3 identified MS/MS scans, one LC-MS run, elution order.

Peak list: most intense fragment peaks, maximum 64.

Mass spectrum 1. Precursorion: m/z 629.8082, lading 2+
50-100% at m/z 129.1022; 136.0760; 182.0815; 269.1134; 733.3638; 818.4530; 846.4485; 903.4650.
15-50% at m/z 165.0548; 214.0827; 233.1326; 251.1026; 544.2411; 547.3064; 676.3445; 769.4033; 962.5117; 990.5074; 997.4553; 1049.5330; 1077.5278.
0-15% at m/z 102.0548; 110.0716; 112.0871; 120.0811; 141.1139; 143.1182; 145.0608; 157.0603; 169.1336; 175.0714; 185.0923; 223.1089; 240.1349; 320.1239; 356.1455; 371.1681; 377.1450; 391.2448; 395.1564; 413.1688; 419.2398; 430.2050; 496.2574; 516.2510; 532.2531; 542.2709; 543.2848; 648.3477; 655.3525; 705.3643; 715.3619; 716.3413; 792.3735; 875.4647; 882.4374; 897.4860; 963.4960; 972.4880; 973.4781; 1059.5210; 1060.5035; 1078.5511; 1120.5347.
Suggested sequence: RYVQEGIGSSY (confidence 99%)
Bonds covered: 8 of 10; Source protein: Histone-lysine N-methyltransferase SETD1A (SETD1A, O15047); Observed mass: 1257.602 Da
Peak identities: {"102.05": "E immonium", "112.09": "R-NH3 immonium", "136.08": "Y immonium", "145.06": "internal GS", "157.06": "internal SS-H2O", "175.07": "internal SS", "182.08": "y1", "251.10": "y2-H2O", "269.11": "y2", "356.15": "y3", "391.24": "a3", "395.16": "y4-H2O", "413.17": "y4", "419.24": "b3", "547.31": "b4", "648.35": "a5", "676.34": "b5", "705.36": "a6", "715.36": "b6-H2O", "716.34": "b6-NH3", "733.36": "b6", "818.45": "a7", "846.45": "b7", "903.47": "b8", "962.51": "a9", "972.49": "b9-H2O", "973.48": "b9-NH3", "990.51": "b9", "1049.53": "a10", "1059.52": "b10-H2O", "1060.50": "b10-NH3", "1077.53": "b10"}

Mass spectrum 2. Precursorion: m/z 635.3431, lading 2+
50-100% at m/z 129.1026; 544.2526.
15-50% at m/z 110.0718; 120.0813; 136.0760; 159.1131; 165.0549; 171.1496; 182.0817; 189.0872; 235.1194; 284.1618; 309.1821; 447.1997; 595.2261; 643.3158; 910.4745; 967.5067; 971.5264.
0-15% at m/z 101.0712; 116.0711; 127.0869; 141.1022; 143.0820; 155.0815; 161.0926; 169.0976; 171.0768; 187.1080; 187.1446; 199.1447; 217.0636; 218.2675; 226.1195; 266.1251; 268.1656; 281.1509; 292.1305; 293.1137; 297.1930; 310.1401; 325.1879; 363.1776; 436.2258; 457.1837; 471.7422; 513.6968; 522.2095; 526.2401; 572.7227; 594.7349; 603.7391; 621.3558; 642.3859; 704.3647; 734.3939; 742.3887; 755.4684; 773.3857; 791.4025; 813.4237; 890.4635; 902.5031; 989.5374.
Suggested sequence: VVKSVELM[Oxidation]SVY (confidence 95%)
Bonds covered: 6 of 10; Source protein: BLOC-2 complex member HPS3 (HPS3, Q969F9); Observed mass: 1268.672 Da
Peak identities: {"136.08": "Y immonium", "171.15": "a2", "182.08": "y1", "199.14": "b2", "281.15": "y2", "642.39": "b6", "755.47": "b7", "902.50": "b8", "971.53": "b9-H2O", "989.54": "b9"}

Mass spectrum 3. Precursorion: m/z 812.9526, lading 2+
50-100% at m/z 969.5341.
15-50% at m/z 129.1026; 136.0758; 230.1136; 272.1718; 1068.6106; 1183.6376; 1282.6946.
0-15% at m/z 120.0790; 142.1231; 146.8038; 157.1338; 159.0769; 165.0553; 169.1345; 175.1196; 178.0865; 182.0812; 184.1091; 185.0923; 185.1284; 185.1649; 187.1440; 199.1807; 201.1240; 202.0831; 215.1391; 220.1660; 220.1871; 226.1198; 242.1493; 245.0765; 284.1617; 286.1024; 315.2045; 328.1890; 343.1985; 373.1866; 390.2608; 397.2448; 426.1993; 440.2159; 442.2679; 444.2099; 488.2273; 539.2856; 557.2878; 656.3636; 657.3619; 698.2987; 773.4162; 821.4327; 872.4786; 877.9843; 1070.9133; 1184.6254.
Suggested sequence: TGAIVDVPVGEELLGR (confidence 99%)
Bonds covered: 9 of 15; Source protein: ATP synthase F(1) complex subunit alpha, mitochondrial (ATP5F1A, P25705); Observed mass: 1623.891 Da
Peak identities: {"157.13": "internal AI-CO", "159.08": "b2", "175.12": "y1", "185.13": "internal AI", "230.11": "b3", "242.15": "internal GAI", "315.20": "a4", "328.19": "internal IVD", "343.20": "b4", "442.27": "b5", "539.29": "b6-H2O", "557.29": "b6", "656.36": "b7", "773.42": "y7", "872.48": "y8", "969.53": "y9", "1068.61": "y10", "1183.64": "y11", "1282.69": "y12"}

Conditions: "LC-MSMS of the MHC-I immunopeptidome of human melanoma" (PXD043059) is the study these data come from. The sample was taken from Homo sapiens. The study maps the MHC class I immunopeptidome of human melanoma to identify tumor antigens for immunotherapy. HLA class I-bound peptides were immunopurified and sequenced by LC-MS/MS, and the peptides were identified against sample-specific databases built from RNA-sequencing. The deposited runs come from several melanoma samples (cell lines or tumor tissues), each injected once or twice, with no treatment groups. Recorded for this sample: extract: MHC class I immunoprecipitated peptides. The peptides went into the measurement without being digested by a protease. Acquisition was done on orbitrap.